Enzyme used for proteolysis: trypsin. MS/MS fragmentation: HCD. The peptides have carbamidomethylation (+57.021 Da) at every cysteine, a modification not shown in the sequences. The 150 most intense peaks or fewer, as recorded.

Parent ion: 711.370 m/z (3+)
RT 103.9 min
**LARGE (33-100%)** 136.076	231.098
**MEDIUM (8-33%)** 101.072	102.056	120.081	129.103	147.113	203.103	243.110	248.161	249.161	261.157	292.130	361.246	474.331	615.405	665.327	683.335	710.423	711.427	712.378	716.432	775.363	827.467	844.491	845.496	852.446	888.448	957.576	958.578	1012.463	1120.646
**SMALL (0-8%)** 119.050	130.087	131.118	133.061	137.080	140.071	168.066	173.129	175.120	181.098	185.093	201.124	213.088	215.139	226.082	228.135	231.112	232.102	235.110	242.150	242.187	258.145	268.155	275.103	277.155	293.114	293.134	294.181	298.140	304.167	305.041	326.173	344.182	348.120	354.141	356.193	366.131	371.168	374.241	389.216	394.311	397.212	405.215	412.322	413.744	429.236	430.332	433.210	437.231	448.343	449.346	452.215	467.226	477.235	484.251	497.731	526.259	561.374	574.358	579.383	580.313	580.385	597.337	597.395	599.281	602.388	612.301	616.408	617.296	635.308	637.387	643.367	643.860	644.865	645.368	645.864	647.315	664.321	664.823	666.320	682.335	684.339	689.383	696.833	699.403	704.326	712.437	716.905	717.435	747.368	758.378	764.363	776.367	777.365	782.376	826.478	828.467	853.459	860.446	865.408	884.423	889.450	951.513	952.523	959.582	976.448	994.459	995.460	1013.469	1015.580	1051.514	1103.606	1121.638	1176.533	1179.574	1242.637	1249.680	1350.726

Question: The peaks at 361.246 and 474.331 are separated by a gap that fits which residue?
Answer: The gap is 113.085, which matches leucine or isoleucine (L/I), residue mass 113.084.

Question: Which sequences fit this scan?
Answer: TELGSFFTEYLQNQLLTK
How sure: 99%

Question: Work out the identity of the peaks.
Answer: 101.07 immonium Q | 102.06 immonium E | 120.08 immonium F | 129.10 y1-H2O | 130.09 y1-NH3 | 136.08 immonium Y | 137.08 immonium Y isotope | 147.11 y1 | 203.10 a2 | 213.09 b2-H2O | 215.14 internal-LT | 231.10 b2 | 232.10 b2 isotope | 235.11 internal-SF | 242.15 internal-LQ | 243.11 internal-QN | 248.16 y2 | 249.16 internal-YL-CO | 258.15 internal-LGS | 275.10 internal-EY-H2O | 277.16 internal-YL | 292.13 internal-GSF | 293.11 internal-EY | 293.13 internal-GSF isotope | 326.17 b3-H2O | 344.18 b3 | 356.19 internal-LQN | 361.25 y3 | 371.17 internal-QNQ | 405.22 internal-YLQ | 413.74 y7-H2O++ | 474.33 y4 | 484.25 internal-LQNQ | 602.39 y5 | 617.30 b6-H2O | 635.31 b6 | 699.40 y6-NH3 | 716.43 y6 | 717.44 y6 isotope | 764.36 b7-H2O | 782.38 b7 | 826.48 y7-H2O | 827.47 y7-NH3 | 828.47 y7-NH3 isotope | 844.49 y7 | 845.50 y7 isotope | 865.41 b8-H2O | 951.51 y16++ | 957.58 y8 | 958.58 y8 isotope | 959.58 y8 2nd isotope | 994.46 b9-H2O | 995.46 b9-H2O isotope | 1012.46 b9 | 1013.47 b9 isotope | 1103.61 y9-NH3 | 1120.65 y9 | 1249.68 y10 | 1350.73 y11